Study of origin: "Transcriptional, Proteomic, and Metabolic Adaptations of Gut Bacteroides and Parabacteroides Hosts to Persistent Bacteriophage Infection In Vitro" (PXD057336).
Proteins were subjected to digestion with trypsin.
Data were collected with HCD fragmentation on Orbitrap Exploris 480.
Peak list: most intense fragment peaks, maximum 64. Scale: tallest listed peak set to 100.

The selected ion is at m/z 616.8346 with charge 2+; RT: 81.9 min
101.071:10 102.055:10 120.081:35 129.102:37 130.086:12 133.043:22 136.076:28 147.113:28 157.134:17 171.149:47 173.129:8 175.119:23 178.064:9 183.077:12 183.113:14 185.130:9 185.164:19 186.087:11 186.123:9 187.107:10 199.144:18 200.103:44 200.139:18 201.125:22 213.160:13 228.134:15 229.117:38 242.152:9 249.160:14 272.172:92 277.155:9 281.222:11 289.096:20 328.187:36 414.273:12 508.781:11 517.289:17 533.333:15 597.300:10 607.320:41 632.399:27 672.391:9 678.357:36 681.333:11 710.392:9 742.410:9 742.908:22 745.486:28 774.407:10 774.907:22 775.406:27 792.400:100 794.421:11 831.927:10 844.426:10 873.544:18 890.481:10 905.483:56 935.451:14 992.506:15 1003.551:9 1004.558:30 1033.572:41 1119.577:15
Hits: {"LDVLNAGEFVR": "high"}
Modifications: none | Chemical formula: C55H89N15O17 | Theoretical neutral mass: 1231.6561 Da | Mass error: -1.2 ppm | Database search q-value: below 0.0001
Explained peaks: y1 = 175.119; y5 = 607.320; y6 = 678.357; y7 = 792.400; y8 = 905.483; y9 = 1004.558; y10 = 1119.577; b2 = 229.117; b3 = 328.187; a2 = 201.125; imm(E) = 102.055; imm(F) = 120.081